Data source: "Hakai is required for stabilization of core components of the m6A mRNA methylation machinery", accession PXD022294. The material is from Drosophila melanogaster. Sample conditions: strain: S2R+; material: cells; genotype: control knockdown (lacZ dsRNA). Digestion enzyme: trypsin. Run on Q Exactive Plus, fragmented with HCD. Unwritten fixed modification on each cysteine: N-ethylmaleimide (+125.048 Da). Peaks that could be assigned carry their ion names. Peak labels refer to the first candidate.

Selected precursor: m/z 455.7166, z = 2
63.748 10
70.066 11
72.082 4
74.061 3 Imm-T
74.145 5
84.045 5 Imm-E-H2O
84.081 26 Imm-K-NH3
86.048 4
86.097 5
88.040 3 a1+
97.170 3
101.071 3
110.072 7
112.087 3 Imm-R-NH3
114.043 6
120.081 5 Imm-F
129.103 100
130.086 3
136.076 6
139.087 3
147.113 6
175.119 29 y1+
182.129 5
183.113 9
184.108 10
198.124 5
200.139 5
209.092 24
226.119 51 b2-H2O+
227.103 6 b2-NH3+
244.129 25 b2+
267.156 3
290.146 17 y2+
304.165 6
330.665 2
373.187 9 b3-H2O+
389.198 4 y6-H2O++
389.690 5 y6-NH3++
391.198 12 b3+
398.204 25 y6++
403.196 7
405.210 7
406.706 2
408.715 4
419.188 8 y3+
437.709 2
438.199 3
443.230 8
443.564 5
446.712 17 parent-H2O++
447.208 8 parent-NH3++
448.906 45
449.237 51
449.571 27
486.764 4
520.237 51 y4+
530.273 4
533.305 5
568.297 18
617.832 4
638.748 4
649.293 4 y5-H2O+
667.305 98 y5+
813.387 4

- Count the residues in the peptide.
  Residue count: 7.

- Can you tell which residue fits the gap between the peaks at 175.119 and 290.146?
  Taking the difference yields 115.027, in agreement with aspartate (D), residue mass 115.027.

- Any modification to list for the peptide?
  No, nothing to report.

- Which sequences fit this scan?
  DKFTEDR
Match confidence: 99%

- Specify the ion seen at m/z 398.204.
  At m/z 398.204 the ion is y6++, which denotes the last 6 residues (KFTEDR), charge 2+.

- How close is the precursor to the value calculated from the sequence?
  theoretical_mz=455.7169; error=-0.6 ppm.

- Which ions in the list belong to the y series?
  y1, y2, y3, y4, y5 and y6.

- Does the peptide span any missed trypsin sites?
  Missed after K2; count 1.